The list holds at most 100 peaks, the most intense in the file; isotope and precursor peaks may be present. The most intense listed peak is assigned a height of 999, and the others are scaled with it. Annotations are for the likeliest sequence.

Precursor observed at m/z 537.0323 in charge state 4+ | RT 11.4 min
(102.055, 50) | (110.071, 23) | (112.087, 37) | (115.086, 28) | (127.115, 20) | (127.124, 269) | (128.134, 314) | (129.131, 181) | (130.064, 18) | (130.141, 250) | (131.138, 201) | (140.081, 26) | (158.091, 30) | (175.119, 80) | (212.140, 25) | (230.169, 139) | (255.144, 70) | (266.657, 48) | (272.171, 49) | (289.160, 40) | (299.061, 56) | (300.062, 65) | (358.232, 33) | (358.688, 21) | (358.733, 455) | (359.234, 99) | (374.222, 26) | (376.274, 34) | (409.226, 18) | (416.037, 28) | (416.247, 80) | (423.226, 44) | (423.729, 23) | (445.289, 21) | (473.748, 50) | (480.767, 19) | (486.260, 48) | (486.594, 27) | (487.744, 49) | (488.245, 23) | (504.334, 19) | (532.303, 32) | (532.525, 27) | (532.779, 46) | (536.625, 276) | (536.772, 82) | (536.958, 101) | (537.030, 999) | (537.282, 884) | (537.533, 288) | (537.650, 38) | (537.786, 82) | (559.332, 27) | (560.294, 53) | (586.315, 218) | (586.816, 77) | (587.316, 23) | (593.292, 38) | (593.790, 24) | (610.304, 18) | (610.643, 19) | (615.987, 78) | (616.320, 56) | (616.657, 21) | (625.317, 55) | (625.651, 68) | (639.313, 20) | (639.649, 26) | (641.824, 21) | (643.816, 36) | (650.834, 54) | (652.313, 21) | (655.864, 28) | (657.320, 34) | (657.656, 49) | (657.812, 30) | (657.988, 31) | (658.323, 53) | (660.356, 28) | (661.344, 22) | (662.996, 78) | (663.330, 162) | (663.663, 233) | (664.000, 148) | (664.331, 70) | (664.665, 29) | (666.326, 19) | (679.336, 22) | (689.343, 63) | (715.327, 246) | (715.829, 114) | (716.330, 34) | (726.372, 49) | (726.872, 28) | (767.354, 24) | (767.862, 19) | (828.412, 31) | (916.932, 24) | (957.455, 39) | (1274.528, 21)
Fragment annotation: 102.055: immonium E | 112.087: immonium R-NH3 | 127.124: tag reporter | 128.134: tag reporter | 129.131: tag reporter | 130.141: tag reporter | 131.138: tag reporter | 158.091: y1-NH3 | 175.119: y1 | 230.169: whole tag | 255.144: y2-NH3 | 272.171: y2 | 358.733: y4^2 | 359.234: y4^2 isotope | 374.222: b2 | 416.247: y5^2 | 423.226: b5^2 | 423.729: b5^2 isotope | 480.767: y6^2 | 486.260: y10^3 | 486.594: y10^3 isotope | 487.744: b6^2 | 488.245: b6^2 isotope | 532.303: a3 | 532.525: prec-H2O^4 | 532.779: prec-NH3^4 | 537.030: prec^4 | 537.282: prec^4 isotope | 537.533: prec^4 2nd isotope | 537.786: prec^4 3rd isotope | 560.294: b3 | 586.315: y8^2 | 586.816: y8^2 isotope | 587.316: y8^2 2nd isotope | 593.292: b8^2 | 593.790: b8^2 isotope | 610.304: y13^3 | 610.643: y13^3 isotope | 625.317: b12^3 | 625.651: b12^3 isotope | 641.824: y9-H2O^2 | 650.834: y9^2 | 657.812: b9^2 | 661.344: a4 | 689.343: b4 | 715.327: b10^2 | 715.829: b10^2 isotope | 716.330: b10^2 2nd isotope | 828.412: b5-NH3 | 957.455: b6-NH3
Rank 1: (tmt)-SGWEREPNEDSK(tmt)PR
Match probability: 99%
Mods: a TMT 6/10/11-plex tag on the N-terminus and a TMT 6/10/11-plex tag on K12
Molecular formula: C86[13C]8H147N25[15N]2O30
Calculated mass: 2144.1016 Da
Share of listed intensity explained: 71%
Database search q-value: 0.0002
Residues whose order the peaks leave open: P7-N8, S11-K12

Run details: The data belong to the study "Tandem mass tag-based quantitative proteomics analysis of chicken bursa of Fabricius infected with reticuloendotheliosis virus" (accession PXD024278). Organism(s): Gallus gallus. Bursa ground in liquid nitrogen, TCA/acetone precipitation, SDS lysis, trypsin digestion, TMT labelling and pooling, high-pH reversed-phase fractionation into 6 fractions; nanoLC (EASY-nLC 1000) Q Exactive Plus DDA. Recorded for this sample: strain: specific-pathogen-free chicken; material: bursa of Fabricius; fraction: 5. Digestion: trypsin. How were the spectra acquired? On Q Exactive Plus, using HCD.